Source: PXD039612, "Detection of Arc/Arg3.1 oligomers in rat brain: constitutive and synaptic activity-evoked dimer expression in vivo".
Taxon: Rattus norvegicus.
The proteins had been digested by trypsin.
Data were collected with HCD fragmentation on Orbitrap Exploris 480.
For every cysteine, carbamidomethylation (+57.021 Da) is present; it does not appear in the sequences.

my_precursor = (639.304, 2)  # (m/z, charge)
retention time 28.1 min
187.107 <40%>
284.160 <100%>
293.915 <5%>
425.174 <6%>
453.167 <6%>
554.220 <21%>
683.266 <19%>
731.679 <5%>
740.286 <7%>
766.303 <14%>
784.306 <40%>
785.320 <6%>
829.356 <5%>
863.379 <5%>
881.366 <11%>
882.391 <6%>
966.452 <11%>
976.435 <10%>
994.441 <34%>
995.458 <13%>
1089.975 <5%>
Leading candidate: TEGHEETPLPPA
Confidence in the match: confident, 99%
Modified residues: none
Monoisotopic mass: 1276.5935 Da
Explained intensity: 83%
Bond coverage: 7 of 11
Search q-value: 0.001
Protein's organism: Rattus norvegicus
Precursor neutral mass: 1276.593 Da
Peptide ends: one end was not made by the enzyme
Stretches of unproven order: T1-H4, P11-A12
Annotated peaks: 187.107: y2+, 284.160: y3+, 425.174: b4+, 554.220: b5+, 683.266: b6+, 766.303: b7-H2O+, 784.306: b7+, 881.366: b8+, 966.452: a9+, 976.435: b9-H2O+, 994.441: b9+